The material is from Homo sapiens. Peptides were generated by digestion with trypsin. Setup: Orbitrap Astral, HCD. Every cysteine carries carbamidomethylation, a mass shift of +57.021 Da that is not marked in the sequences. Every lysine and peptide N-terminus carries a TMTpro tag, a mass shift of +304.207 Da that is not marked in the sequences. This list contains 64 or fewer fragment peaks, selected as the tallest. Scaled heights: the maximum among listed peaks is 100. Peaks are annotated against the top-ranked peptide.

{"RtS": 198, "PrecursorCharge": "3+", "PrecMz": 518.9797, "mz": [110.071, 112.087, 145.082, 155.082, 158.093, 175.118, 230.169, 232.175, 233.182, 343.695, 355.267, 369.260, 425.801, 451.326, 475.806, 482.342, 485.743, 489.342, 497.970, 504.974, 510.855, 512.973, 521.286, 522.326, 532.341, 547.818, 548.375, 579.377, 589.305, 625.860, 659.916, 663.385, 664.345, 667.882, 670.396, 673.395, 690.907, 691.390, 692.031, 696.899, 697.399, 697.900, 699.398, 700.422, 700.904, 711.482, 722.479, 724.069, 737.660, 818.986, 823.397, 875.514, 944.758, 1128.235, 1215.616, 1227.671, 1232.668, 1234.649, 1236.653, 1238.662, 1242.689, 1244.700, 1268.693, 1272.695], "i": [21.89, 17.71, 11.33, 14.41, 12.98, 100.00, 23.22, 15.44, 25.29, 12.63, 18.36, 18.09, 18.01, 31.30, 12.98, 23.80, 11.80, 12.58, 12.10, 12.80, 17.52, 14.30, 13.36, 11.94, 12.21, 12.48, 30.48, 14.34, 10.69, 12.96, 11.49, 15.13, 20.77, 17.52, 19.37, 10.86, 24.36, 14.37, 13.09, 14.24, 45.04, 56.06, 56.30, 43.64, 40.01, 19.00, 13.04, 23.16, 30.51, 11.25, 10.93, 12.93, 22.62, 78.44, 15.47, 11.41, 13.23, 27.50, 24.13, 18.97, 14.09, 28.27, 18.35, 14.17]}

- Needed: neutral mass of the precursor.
  Neutral mass: 1553.917 Da; formula: (m/z − 1.00728) × 3.

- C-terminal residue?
  Residue: arginine (R).

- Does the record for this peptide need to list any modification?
  No.

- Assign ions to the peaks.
  112.087 immonium R-NH3; 158.093 y1-NH3; 175.118 y1; 369.260 b1 2+; 425.801 b2 2+; 482.342 b3 2+; 510.855 b4 2+; 512.973 prec-H2O 3+; 690.907 b7 2+

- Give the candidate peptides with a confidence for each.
  1) KLIGNMDR 0.95

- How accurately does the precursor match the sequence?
  Taking 518.9809 as the calculated m/z, the error equals -2.3 ppm.

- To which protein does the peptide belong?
  PX domain-containing protein kinase-like protein (PXK, Q7Z7A4), residues 79 to 86.

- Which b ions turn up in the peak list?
  b1, b2, b3, b4 and b7.

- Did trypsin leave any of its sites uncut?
  Uncut after K1; total 1.